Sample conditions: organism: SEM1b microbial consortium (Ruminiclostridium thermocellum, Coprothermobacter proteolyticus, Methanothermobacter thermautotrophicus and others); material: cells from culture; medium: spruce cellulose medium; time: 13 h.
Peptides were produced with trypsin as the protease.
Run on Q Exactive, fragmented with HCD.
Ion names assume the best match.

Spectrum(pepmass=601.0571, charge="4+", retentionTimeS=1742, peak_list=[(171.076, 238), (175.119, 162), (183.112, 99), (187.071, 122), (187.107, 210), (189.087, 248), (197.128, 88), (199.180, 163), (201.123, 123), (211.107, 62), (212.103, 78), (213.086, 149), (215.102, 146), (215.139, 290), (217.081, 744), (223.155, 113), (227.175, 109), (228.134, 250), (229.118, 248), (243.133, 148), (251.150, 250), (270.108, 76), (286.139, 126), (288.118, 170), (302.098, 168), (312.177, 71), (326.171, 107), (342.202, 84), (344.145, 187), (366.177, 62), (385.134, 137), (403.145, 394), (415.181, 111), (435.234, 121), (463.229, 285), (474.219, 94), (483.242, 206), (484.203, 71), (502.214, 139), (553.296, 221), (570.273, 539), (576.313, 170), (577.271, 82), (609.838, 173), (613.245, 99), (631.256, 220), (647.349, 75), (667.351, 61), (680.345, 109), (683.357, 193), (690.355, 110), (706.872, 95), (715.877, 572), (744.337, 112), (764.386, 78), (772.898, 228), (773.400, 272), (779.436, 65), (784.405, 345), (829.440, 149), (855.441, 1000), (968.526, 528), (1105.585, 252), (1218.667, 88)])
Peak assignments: 175.119 = y1 +R | 312.177 = y2 +H | 483.242 = y4 +GN | 570.273 = y5 +S | 683.357 = y6 +I | 784.405 = y7 +T | 855.441 = y8 +A | 968.526 = y9 +I | 1105.585 = y10 +H | 553.296 = y10++ | 1218.667 = y11 +L | 609.838 = y11++ | 667.351 = y12++ +D | 715.877 = y13++ +P | 772.898 = y14++ +N | 829.440 = y15++ +L | 217.081 = b2 +TD | 288.118 = b3 +A | 403.145 = b4 +D | 502.214 = b5 +V | 631.256 = b6 +E | 744.337 = b7 +I | 706.872 = y13-H2O++ | 764.386 = y14-NH3++ | 270.108 = b3-H2O | 385.134 = b4-H2O | 484.203 = b5-H2O | 613.245 = b6-H2O | 189.087 = a2 | 474.219 = a5 | 183.112 = IS-H2O internal | 187.071 = DA internal | 187.107 = DV-CO internal | 197.128 = TI-H2O internal | 199.180 = IL-CO internal | 201.123 = IS internal | 211.107 = VE-H2O internal | 212.103 = NP internal | 213.086 = PD internal | 215.102 = DV internal | 215.139 = TI internal | 223.155 = LH-CO internal | 227.175 = IL internal | 228.134 = LN internal | 229.118 = VE internal | 243.133 = EI internal | 251.150 = LH internal | 286.139 = ADV internal | 302.098 = DAD internal | 326.171 = PDL internal | 342.202 = VEI internal | 344.145 = DVE internal | 366.177 = DLH internal | 415.181 = ADVE internal | 463.229 = PDLH internal | 576.313 = PDLHI internal | 647.349 = PDLHIA internal | 773.400 = y14++ isotope
Assignment: TDADVEILNPDLHIATISGNHR, probability 99%
Mass error: -1.7 ppm
Backbone bonds with an ion: 19 of 21
Protein: DNA-directed RNA polymerase subunit alpha (rpoA, L7VMW6)
Location: 114-135
Organism: Thermoclostridium stercorarium
Observed mass: 2400.199 Da